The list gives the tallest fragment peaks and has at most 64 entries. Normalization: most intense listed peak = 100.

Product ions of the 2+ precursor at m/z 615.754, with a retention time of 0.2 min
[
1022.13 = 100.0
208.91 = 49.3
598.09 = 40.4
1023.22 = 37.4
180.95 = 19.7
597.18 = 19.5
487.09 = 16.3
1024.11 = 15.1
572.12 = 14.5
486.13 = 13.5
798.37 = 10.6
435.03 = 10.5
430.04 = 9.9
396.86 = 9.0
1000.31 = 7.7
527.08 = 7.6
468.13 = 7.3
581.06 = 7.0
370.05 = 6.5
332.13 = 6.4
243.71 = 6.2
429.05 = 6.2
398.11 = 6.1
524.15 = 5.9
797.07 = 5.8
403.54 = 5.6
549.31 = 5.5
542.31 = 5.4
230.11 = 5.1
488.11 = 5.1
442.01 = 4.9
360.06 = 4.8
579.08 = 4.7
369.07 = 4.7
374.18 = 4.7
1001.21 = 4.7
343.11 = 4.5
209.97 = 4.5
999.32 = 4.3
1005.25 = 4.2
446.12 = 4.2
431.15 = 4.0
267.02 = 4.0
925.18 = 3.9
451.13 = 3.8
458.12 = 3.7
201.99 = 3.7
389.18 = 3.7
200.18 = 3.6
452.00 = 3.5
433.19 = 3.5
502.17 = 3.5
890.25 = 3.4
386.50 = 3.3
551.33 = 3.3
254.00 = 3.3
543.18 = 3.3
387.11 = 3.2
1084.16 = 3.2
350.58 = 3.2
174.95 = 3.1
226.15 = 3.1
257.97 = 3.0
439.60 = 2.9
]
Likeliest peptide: HAPEGTGGC[+57.0215]C[+57.0215]GK, almost certain
Monoisotopic mass: 1229.4917 Da; Matched intensity: 41%; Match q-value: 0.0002; Precursor neutral mass: 1229.493 Da
Fragment assignments:
1022.13: y10+
208.91: b2+
1023.22: y10+ isotope
180.95: a2+
435.03: b4+
581.06: y5+
524.15: y4+
1005.25: y10-NH3+
925.18: y9+
1084.16: b11+

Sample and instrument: The sample comes from Mus musculus. Proteolysis: trypsin. What were the spectra measured on? LTQ Orbitrap Velos. Fragment tolerance: 0.5 m/z.